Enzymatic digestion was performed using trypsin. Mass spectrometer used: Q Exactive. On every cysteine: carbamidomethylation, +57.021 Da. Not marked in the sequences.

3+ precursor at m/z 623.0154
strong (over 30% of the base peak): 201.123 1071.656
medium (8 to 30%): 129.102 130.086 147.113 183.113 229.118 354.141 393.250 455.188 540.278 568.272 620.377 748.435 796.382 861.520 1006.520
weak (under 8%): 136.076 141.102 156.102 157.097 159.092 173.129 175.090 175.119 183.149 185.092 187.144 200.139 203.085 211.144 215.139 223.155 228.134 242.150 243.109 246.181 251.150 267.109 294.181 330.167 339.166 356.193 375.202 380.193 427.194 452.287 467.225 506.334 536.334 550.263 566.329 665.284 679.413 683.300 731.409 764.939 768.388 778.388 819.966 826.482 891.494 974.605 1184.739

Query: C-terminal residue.
Residue: lysine (K).

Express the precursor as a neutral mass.
It is 1866.024 Da, since (m/z − 1.00728) × 3 gives that value.

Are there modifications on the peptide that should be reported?
No, none.

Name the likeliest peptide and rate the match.
DLTSEHLPLLQNIFVK, probability 0.99

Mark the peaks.
147.113: y1+ | 246.181: y2+ | 393.250: y3+ | 506.334: y4+ | 620.377: y5+ | 748.435: y6+ | 861.520: y7+ | 974.605: y8+ | 1071.656: y9+ | 536.334: y9++ | 1184.739: y10+ | 819.966: y14++ | 229.118: b2+ | 330.167: b3+ | 683.300: b6+ | 796.382: b7+ | 1006.520: b9+ | 129.102: y1-H2O+ | 130.086: y1-NH3+ | 731.409: y6-NH3+ | 665.284: b6-H2O+ | 201.123: a2+ | 768.388: a7+ | 183.149: int LP-CO | 187.144: int LT-CO | 200.139: int NI-CO | 211.144: int LP | 215.139: int LT | 223.155: int HL-CO | 228.134: int NI | 242.150: int LQ | 243.109: int QN | 251.150: int HL | 267.109: int EH | 354.141: int SEH | 356.193: int LQN | 375.202: int NIF | 380.193: int EHL | 452.287: int PLLQ | 455.188: int TSEH | 467.225: int SEHL | 566.329: int PLLQN | 679.413: int PLLQNI

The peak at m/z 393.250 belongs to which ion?
The ion observed at m/z 393.250 is y3+. It represents the last 3 residues (FVK), charge 1+.

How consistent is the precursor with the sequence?
Taking 623.0156 as the calculated m/z, the error equals -0.4 ppm.

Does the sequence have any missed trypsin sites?
Missed cleavages: none.